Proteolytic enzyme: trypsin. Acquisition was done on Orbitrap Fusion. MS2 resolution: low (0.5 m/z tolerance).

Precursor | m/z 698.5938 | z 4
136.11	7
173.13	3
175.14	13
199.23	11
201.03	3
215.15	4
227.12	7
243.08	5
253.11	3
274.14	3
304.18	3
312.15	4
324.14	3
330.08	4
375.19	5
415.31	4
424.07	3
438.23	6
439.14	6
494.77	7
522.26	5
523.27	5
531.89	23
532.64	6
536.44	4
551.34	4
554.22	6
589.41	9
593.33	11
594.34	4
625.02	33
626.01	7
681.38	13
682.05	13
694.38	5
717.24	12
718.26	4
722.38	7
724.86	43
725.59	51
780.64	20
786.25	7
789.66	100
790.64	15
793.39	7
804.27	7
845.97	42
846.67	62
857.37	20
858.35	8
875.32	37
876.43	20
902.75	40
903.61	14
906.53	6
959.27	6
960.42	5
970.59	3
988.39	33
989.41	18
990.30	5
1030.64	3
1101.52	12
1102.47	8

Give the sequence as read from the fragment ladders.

Precursor m/z 698.5938 at 4+ works out to 2790.346 Da neutral mass.

The y ions, taken from the C-terminus, build up from water plus a proton (19.018):
y1 175.14: +156.12 = R
y2 304.18: +129.04 = E
y3 375.19: +71.01 = A
y4 522.26: +147.07 = F
y5 593.33: +71.07 = A
y6 722.38: +129.05 = E
y7 793.39: +71.01 = A
y8 906.53: +113.14 = L/I
Last y -> MH+ (whole peptide): 1884.82 = an unresolved gap

In the b series, reading runs from the N-terminus and begins at a proton (1.007):
b? 324.14: +323.13 = a gap that may be C(+57.02) + Y, or H + W (this step gives no order)
b? 554.22: +230.08 = a gap that may be D + D, or E + T, or M + V (this step gives no order)
b? 717.24: +163.02 = Y
b? 804.27: +87.03 = S
b? 875.32: +71.05 = A
b? 988.39: +113.07 = L/I
b? 1101.52: +113.13 = L/I

Across the two ladders, b 1101.52 to the complement of y 906.53: 784.31 = an unresolved gap

Combined: [gap 323.13][gap 230.08]YSALL[gap 784.31]LAEAFAER. These steps give only the mass of each gap. Each L may be isoleucine.

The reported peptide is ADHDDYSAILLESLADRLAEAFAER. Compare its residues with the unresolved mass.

Gap 323.13 -> ADH (323.123)
Gap 230.08 -> DD (230.054)
Gap 784.31 -> LESLADR (784.408)
Calculated mass 2790.346 Da; observed 2790.346 Da.

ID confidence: confident
What each peak is: 789.66 y14 2+, 724.86 y13 2+, 845.97 y15 2+, 902.75 y16 2+, 875.32 b8, 988.39 b9, 625.02 y11 2+, 531.89 y9 2+, 780.64 y14-H2O 2+, 876.43 b8 iso1, 857.37 b8-H2O, 989.41 b9 iso1, 681.38 y12 2+, 175.14 y1, 717.24 b6, 1101.52 b10, 593.33 y5, 589.41 y10 2+, 1102.47 b10 iso1, 858.35 b8-H2O iso1, 786.25 b7-H2O, 722.38 y6, 793.39 y7, 804.27 b7, 494.77 b9 2+, 136.11 immonium Y, 906.53 y8, 438.23 b8 2+, 959.27 y17 2+, 554.22 b5, 375.19 y3, 522.26 y4, 551.34 b10 2+, 594.34 y5 iso1, 718.26 b6 iso1, 324.14 b3, 304.18 y2